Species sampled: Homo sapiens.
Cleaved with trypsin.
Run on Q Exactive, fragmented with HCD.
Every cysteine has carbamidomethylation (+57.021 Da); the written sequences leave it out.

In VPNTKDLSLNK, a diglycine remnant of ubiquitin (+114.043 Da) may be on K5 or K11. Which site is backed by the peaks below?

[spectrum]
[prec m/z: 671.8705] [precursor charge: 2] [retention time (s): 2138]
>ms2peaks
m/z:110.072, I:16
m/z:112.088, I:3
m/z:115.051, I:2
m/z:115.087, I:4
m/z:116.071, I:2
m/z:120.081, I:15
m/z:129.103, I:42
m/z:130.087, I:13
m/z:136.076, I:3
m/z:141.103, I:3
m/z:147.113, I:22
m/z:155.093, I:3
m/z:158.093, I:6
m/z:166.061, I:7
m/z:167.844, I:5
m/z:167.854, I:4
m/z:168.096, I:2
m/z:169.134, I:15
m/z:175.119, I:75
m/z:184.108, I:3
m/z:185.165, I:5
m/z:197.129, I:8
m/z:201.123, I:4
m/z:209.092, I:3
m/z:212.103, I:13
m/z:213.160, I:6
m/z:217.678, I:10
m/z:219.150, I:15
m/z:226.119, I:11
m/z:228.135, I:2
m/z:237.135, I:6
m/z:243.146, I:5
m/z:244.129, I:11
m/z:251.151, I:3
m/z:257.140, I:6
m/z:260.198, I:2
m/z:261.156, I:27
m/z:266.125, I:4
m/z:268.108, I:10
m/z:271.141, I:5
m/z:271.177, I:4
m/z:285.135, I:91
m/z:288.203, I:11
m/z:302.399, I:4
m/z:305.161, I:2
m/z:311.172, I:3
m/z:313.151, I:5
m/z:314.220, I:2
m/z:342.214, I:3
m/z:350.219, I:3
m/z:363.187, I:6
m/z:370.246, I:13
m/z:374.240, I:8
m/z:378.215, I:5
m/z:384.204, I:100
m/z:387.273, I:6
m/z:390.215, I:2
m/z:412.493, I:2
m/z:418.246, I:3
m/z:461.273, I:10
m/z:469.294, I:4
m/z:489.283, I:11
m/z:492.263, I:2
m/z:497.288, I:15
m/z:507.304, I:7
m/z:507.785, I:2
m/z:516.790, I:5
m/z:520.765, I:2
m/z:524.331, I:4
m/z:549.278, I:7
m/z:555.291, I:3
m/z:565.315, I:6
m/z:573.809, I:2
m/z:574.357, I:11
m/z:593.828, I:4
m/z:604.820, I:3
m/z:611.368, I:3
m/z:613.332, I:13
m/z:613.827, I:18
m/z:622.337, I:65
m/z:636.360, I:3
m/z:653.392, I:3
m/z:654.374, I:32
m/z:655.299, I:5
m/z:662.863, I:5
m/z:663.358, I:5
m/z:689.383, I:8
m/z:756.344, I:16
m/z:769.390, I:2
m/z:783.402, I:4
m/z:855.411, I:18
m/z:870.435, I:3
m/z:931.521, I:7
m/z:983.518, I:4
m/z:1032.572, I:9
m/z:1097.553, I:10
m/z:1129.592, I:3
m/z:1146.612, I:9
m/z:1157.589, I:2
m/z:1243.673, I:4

K5 bears the modification, and the peptide is VPNTK[GG]DLSLNK. ion(s): y1 at 147.113, y4 at 461.273 and y5 at 574.357 | fits: K5 | does not fit: K11.

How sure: confident, 99%
Peak annotations: y1 147.113; y2 261.156; y3 374.240; y4 461.273; y5 574.357; y6 689.383; y7 931.521; y8 1032.572; y8^2+ 516.790; y9 1146.612; y9^2+ 573.809; y10 1243.673; y10^2+ 622.337; b2 197.129; b3 311.172; b6 769.390; y1-H2O 129.103; y1-NH3 130.087; y2-H2O 243.146; y2-NH3 244.129; y8-H2O^2+ 507.785; y9-NH3 1129.592; y10-H2O^2+ 613.332; y10-NH3^2+ 613.827; a2 169.134; prec-H2O^2+ 662.863; prec-NH3^2+ 663.358; int PNT 313.151; int PNTK[GG] 555.291; int PNTK[GG]DL 783.402